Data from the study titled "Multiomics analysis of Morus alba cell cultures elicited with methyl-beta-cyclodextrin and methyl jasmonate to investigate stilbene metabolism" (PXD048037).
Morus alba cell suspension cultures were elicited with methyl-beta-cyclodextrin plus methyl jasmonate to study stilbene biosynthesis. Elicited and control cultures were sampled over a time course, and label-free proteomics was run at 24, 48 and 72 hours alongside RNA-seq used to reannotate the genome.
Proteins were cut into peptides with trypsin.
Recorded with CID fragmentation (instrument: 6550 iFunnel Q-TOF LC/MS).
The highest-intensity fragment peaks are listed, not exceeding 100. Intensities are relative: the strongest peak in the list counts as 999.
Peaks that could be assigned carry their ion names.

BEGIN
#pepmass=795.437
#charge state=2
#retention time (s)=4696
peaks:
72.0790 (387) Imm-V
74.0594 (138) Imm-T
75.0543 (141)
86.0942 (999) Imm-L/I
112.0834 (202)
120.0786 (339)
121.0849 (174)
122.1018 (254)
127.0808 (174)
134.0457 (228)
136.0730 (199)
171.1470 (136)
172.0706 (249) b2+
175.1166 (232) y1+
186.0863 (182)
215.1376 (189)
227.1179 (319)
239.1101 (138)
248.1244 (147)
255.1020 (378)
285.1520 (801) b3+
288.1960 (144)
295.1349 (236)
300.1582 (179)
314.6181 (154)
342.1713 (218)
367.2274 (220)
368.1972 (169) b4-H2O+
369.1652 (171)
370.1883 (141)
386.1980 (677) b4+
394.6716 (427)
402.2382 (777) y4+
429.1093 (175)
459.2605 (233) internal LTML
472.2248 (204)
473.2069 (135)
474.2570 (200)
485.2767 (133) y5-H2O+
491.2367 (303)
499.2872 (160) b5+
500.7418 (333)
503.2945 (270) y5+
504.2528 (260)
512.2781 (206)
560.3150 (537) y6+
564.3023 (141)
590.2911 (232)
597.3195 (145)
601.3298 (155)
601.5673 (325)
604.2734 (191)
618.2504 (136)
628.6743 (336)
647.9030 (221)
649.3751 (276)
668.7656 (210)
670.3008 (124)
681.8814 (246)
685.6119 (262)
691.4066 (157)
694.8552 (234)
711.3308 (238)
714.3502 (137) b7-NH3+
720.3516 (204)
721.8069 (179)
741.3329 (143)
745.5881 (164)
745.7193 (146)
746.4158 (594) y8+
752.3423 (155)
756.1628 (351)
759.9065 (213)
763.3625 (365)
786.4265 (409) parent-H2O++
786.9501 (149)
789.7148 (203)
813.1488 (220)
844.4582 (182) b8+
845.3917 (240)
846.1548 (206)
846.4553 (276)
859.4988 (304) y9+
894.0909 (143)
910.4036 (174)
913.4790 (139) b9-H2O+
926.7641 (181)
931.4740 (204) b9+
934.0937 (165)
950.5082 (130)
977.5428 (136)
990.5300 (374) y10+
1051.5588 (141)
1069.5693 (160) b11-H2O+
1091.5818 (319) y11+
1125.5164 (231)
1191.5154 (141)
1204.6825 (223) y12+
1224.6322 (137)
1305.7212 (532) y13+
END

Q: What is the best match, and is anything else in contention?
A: NGLTLTMLSVGTGGIR - firm, 99%

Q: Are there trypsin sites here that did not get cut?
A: None were missed.

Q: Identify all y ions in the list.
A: y1, y4, y5, y6, y8, y9, y10, y11, y12 and y13.